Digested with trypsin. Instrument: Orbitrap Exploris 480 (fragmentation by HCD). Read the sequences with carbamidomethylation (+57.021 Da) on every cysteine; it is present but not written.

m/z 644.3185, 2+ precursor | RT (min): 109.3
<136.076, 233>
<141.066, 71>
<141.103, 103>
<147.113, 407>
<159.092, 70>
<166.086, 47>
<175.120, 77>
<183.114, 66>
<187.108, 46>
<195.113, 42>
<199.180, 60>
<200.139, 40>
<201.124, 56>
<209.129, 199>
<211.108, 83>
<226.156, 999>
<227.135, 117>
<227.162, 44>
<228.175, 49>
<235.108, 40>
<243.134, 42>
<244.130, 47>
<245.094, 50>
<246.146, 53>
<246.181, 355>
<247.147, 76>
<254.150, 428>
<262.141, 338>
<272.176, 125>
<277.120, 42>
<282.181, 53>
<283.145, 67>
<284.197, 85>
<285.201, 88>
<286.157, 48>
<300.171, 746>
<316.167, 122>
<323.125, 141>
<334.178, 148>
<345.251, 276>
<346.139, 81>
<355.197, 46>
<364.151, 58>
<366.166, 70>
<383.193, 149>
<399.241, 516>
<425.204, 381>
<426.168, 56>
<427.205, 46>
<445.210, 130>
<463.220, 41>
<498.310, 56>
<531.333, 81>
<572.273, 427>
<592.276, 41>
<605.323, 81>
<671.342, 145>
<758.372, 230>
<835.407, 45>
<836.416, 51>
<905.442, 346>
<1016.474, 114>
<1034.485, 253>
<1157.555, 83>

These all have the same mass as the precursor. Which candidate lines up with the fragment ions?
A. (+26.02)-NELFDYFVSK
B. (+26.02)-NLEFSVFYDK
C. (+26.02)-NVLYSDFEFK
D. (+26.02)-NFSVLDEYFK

Candidate B.

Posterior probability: 0.85
Annotated peaks: 136.076 immonium Y; 141.066 b1; 147.113 y1; 187.108 int. SV; 226.156 a2; 235.108 int. FS; 243.134 int. LE; 244.130 y2-H2O; 247.147 int. VF; 254.150 b2; 262.141 y2; 277.120 int. EF; 316.167 int. FSV-H2O; 334.178 int. FSV; 346.139 int. EFS-H2O; 355.197 a3; 364.151 int. EFS; 366.166 b3-NH3; 383.193 b3; 425.204 y3; 426.168 int. FYD; 463.220 int. EFSV; 572.273 y4; 671.342 y5; 758.372 y6; 905.442 y7; 1016.474 y8-H2O; 1034.485 y8